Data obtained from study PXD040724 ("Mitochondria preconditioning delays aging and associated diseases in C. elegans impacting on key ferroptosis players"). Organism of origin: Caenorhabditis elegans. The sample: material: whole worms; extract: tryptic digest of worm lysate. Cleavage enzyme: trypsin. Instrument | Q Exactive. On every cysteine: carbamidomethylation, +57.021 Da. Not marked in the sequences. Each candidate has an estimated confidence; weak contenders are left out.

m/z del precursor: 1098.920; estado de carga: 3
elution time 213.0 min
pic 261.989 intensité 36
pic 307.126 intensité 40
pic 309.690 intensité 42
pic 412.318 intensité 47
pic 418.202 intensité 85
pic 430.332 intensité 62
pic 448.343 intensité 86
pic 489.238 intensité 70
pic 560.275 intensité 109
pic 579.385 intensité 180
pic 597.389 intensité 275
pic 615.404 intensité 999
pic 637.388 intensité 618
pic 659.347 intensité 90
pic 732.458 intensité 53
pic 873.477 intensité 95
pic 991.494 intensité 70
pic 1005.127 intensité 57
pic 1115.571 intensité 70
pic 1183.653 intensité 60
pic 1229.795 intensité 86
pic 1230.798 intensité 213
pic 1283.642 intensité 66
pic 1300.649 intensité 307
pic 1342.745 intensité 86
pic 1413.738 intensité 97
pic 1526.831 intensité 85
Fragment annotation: 418.202 -> y_3; 489.238 -> y_4; 560.275 -> y_5; 659.347 -> y_6; 873.477 -> y_8; 1115.571 -> y_10; 1526.831 -> y_14; 1300.649 -> b_11; 1413.738 -> b_12; 1283.642 -> y_12-NH3
Assignment: VWNSELVETLELQNLLINANQTIVAAENR, probability 90%
Molecular formula: C144H236N40O48; Monoisotopic mass: 3293.7256 Da; Matched intensity: 26%; Cleavages seen: 9 of 28